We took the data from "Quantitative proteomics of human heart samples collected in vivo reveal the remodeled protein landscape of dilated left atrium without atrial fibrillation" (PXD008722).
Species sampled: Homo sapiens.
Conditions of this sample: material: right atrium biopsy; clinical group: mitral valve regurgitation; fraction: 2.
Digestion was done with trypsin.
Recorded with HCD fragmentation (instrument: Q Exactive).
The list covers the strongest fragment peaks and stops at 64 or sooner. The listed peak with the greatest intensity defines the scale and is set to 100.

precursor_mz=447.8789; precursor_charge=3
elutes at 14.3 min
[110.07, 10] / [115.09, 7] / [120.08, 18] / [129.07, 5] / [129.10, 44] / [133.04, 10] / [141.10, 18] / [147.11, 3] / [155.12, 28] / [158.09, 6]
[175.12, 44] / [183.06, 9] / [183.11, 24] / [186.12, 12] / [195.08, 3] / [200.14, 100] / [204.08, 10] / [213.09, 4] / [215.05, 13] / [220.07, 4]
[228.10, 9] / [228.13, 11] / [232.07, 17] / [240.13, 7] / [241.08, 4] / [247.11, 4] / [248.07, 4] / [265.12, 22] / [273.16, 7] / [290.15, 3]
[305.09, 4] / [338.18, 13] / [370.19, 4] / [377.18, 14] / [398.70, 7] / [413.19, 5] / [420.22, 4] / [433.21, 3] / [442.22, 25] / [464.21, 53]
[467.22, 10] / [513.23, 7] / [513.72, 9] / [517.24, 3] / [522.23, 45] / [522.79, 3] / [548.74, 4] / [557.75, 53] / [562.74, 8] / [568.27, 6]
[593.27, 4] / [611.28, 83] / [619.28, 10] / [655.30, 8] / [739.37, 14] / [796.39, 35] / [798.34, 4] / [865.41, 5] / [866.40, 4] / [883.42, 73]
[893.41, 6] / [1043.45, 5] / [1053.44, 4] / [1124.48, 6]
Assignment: NIAC[Carbamidomethyl]SGKFSSDR
Confidence: high, 99%
Calculated monoisotopic mass: 1340.6143 Da; Precursor mass error: +0.4 ppm; Bonds covered: 10 of 11; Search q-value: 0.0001; Source protein: Glycogen phosphorylase, brain form (PYGB, P11216); Protein positions: 805-816; Taxon: Homo sapiens; Order not shown by the fragments: N1-I2
Ion assignments:
[110.07, 10] <?> / [115.09, 7] <?> / [120.08, 18] <F immonium> / [129.07, 5] <?> / [129.10, 44] <?> / [133.04, 10] <C(cam) immonium> / [141.10, 18] <?> / [147.11, 3] <?> / [155.12, 28] <?> / [158.09, 6] <y1-NH3>
[175.12, 44] <y1> / [183.06, 9] <?> / [183.11, 24] <?> / [186.12, 12] <int(GK)> / [195.08, 3] <?> / [200.14, 100] <a2> / [204.08, 10] <int(AC[Carbamidomethyl]-CO)> / [213.09, 4] <?> / [215.05, 13] <?> / [220.07, 4] <int(C[Carbamidomethyl]S-CO)>
[228.10, 9] <?> / [228.13, 11] <b2> / [232.07, 17] <int(AC[Carbamidomethyl])> / [240.13, 7] <?> / [241.08, 4] <?> / [247.11, 4] <?> / [248.07, 4] <int(C[Carbamidomethyl]S)> / [265.12, 22] <?> / [273.16, 7] <int(SGK)> / [290.15, 3] <y2>
[305.09, 4] <int(C[Carbamidomethyl]SG)> / [338.18, 13] <?> / [370.19, 4] <y6++> / [377.18, 14] <y3> / [398.70, 7] <y7++> / [413.19, 5] <?> / [420.22, 4] <int(SGKF)> / [433.21, 3] <y8-H2O++> / [442.22, 25] <y8++> / [464.21, 53] <y4>
[467.22, 10] <?> / [513.23, 7] <y9-H2O++> / [513.72, 9] <y9-NH3++> / [517.24, 3] <?> / [522.23, 45] <y9++> / [522.79, 3] <?> / [548.74, 4] <y10-H2O++> / [557.75, 53] <y10++> / [562.74, 8] <?> / [568.27, 6] <?>
[593.27, 4] <y5-H2O> / [611.28, 83] <y5> / [619.28, 10] <?> / [655.30, 8] <?> / [739.37, 14] <y6> / [796.39, 35] <y7> / [798.34, 4] <?> / [865.41, 5] <y8-H2O> / [866.40, 4] <y8-NH3> / [883.42, 73] <y8>
[893.41, 6] <?> / [1043.45, 5] <y9> / [1053.44, 4] <?> / [1124.48, 6] <?>